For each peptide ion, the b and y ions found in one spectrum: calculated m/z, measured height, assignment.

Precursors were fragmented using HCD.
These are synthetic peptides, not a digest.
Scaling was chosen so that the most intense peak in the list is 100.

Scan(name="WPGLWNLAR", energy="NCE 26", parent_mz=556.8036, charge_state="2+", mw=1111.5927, peaks=[(175.119,6.7,"y1"),(246.156,9.7,"y2"),(284.139,9.8,"b2"),(330.185,1.8,"y5^2"),(341.161,4.0,"b3"),(359.240,6.8,"y3"),(454.245,5.5,"b4"),(463.764,100.0,"y8^2"),(473.283,39.1,"y4"),(640.324,1.3,"b5"),(659.362,30.3,"y5"),(772.446,17.8,"y6"),(829.468,43.6,"y7"),(926.521,48.5,"y8"),(938.488,0.5,"b8")])

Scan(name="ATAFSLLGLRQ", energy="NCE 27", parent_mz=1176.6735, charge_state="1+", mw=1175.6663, peaks=[(303.178,6.6,"y2"),(473.283,7.8,"y4"),(478.230,5.1,"b5"),(586.367,6.4,"y5"),(591.314,15.3,"b6"),(704.398,10.9,"b7"),(761.419,17.7,"b8"),(786.483,5.1,"y7"),(874.503,10.3,"b9"),(1004.589,7.3,"y9"),(1030.604,100.0,"b10")])

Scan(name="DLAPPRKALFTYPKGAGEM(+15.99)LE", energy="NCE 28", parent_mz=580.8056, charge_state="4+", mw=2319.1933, peaks=[(148.060,97.9,"y1"),(229.118,44.3,"b2"),(261.145,40.9,"y2"),(300.155,17.2,"b3"),(408.180,2.7,"y3"),(458.591,2.3,"b12^3"),(576.326,11.9,"b16^3"),(595.333,4.0,"b17^3"),(605.851,3.1,"b11^2"),(638.348,44.3,"b18^3"),(687.359,100.0,"b19^3"),(698.035,12.5,"y19^3"),(725.054,14.7,"b20^3"),(863.986,4.5,"b16^2"),(957.018,12.7,"b18^2"),(1030.535,18.1,"b19^2")])

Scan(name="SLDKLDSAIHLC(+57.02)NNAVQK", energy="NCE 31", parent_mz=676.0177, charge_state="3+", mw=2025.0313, peaks=[(147.113,53.6,"y1"),(201.123,50.9,"b2"),(275.171,46.1,"y2"),(316.150,19.8,"b3"),(374.240,15.4,"y3"),(444.245,10.1,"b4"),(540.788,44.1,"b10^2"),(542.272,63.5,"y9^2"),(557.329,29.0,"b5"),(559.320,11.4,"y5"),(597.330,13.7,"b11^2"),(598.814,12.0,"y10^2"),(672.356,25.5,"b6"),(673.363,21.7,"y6"),(677.345,41.7,"b12^2"),(677.848,35.6,"y12^2"),(734.367,16.1,"b13^2"),(735.362,74.3,"y13^2"),(759.388,16.2,"b7"),(791.388,72.9,"b14^2"),(791.904,100.0,"y14^2"),(826.907,71.0,"b15^2"),(830.425,25.2,"b8"),(833.393,60.8,"y7"),(855.951,27.4,"y15^2"),(876.441,26.5,"b16^2"),(913.465,56.6,"y16^2"),(940.470,14.7,"b17^2"),(943.509,36.5,"b9"),(946.477,54.4,"y8"),(1083.536,23.2,"y9")])

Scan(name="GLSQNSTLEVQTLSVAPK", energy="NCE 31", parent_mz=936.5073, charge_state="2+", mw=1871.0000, peaks=[(147.113,21.9,"y1"),(171.113,9.1,"b2"),(244.166,96.0,"y2"),(258.145,8.5,"b3"),(315.203,66.1,"y3"),(386.203,25.7,"b4"),(414.271,9.8,"y4"),(501.303,58.8,"y5"),(587.278,8.7,"b6"),(614.387,18.6,"y6"),(688.326,9.5,"b7"),(715.435,35.6,"y7"),(843.493,59.6,"y8"),(930.453,11.1,"b9"),(942.562,60.3,"y9"),(1071.604,100.0,"y10"),(1184.688,60.1,"y11"),(1285.736,42.5,"y12"),(1372.768,37.6,"y13"),(1486.811,24.3,"y14")])

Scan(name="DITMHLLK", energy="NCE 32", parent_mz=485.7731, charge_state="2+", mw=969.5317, peaks=[(147.113,18.2,"y1"),(229.118,22.1,"b2"),(255.674,1.3,"y4^2"),(260.197,9.0,"y2"),(321.194,1.8,"y5^2"),(330.166,7.7,"b3"),(371.718,14.3,"y6^2"),(373.281,12.4,"y3"),(428.260,4.4,"y7^2"),(461.206,0.4,"b4"),(510.340,25.4,"y4"),(598.265,9.7,"b5"),(641.380,22.1,"y5"),(711.349,9.6,"b6"),(742.428,100.0,"y6"),(824.433,2.4,"b7"),(855.512,0.4,"y7")])

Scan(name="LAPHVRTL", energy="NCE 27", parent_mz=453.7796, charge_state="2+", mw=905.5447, peaks=[(185.128,4.7,"b2"),(233.150,0.2,"y2"),(313.193,10.3,"y5^2"),(337.708,0.3,"b6^2"),(361.719,100.0,"y6^2"),(388.232,0.6,"b7^2"),(389.251,1.3,"y3"),(397.238,8.3,"y7^2"),(419.240,0.4,"b4"),(488.319,7.4,"y4"),(518.309,0.3,"b5"),(625.378,5.7,"y5"),(674.410,0.2,"b6"),(722.431,18.0,"y6"),(793.468,1.1,"y7")])

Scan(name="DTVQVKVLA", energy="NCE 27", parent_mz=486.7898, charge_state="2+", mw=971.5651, peaks=[(203.139,35.7,"y2"),(217.082,46.1,"b2"),(302.207,3.5,"y3"),(316.150,7.8,"b3"),(329.218,6.1,"y6^2"),(336.190,4.8,"b6^2"),(378.753,39.2,"y7^2"),(385.724,4.6,"b7^2"),(429.276,2.5,"y8^2"),(430.302,30.9,"y4"),(442.266,6.0,"b8^2"),(444.209,17.8,"b4"),(529.371,52.9,"y5"),(543.277,24.6,"b5"),(657.429,76.4,"y6"),(671.372,12.5,"b6"),(756.498,31.0,"y7"),(770.441,100.0,"b7"),(883.525,16.8,"b8")])

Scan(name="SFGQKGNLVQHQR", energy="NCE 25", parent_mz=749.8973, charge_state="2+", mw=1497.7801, peaks=[(303.178,14.7,"y2"),(420.188,22.2,"b4"),(440.236,30.3,"y3"),(540.307,23.8,"y9^2"),(568.295,36.5,"y4"),(632.847,56.7,"y11^2"),(780.448,18.7,"y6"),(931.500,18.8,"b9"),(951.512,100.0,"y8"),(1079.607,19.7,"y9"),(1196.617,17.6,"b11")])

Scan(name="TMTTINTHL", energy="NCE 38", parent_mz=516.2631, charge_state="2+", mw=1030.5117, peaks=[(132.102,8.5,"y1"),(233.095,41.2,"b2"),(269.161,100.0,"y2"),(299.171,2.3,"y5^2"),(334.143,6.4,"b3"),(370.208,32.4,"y3"),(450.716,1.4,"b8^2"),(484.251,42.0,"y4"),(597.336,24.7,"y5"),(698.383,19.3,"y6"),(799.431,34.7,"y7"),(930.471,1.7,"y8")])